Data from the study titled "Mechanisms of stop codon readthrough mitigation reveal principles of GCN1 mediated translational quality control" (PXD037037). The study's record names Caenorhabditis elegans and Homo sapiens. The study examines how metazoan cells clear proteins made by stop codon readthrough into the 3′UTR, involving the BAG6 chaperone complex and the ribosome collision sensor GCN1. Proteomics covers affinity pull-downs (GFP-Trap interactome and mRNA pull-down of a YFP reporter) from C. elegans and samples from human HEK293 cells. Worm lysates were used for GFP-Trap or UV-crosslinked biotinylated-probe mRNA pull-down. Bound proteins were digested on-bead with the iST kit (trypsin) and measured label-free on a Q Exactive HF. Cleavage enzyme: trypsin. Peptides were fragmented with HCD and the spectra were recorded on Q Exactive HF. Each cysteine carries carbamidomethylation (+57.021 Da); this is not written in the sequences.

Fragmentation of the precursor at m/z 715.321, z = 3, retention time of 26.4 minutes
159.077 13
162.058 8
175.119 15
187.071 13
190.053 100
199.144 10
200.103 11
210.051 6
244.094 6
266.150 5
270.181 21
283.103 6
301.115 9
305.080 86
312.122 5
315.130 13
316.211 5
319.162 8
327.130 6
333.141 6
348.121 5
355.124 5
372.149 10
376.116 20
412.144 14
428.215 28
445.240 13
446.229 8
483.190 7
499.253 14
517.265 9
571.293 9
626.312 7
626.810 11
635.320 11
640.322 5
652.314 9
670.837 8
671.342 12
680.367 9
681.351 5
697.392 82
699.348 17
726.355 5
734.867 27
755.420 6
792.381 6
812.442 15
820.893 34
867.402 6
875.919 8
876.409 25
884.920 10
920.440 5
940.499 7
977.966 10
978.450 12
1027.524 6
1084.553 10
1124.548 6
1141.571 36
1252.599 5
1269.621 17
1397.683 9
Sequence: (ac)-M(ox)DAQGDAGAQGGSQGGPRPSNK [almost certain, 99%]
Modified residues: acetylation on the N-terminus and oxidation on M1
Molecular formula: C83H134N30O35S
Calculated mass: 2142.9349 Da
Share of listed intensity explained: 71%
Bonds covered: 16 of 21
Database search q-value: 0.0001
From protein: Synaptobrevin-1 (snb-1, O02495)
Residues: 1-22
Taxon: Caenorhabditis elegans
Neutral mass: 2142.941 Da
Residues the ladder does not order: G16-R18, P19-K22
What each peak is: b1 190.053, b2 305.080, y12 1141.571, y18^2 820.893, y4-17 428.215, y16^2 734.867, y19-17^2 876.409, b3 376.116, y13 1269.621, y15^2 699.348, y8 812.442, y4 445.240, int DA 187.071, int DAQ 315.130, int DA-28 159.077, y14^2 M+1 671.342, y13-17^2 626.810, y13^2 635.320, int AQ 200.103, y19^2 884.920, y11 1084.553, int DAQG 372.149, y21^2 977.966, int QGD 301.115, y12^2 571.293, y15 1397.683, y19-18^2 875.919, a1 162.058, y14^2 670.837, y13-18^2 626.312, y9 940.499, int GDA 244.094, y12-17 1124.548, y17^2 792.381, y10 1027.524, y7 755.420, y20^2 920.440, b3-64 312.122, y16-17^2 726.355, a3 348.121, y13-17 1252.599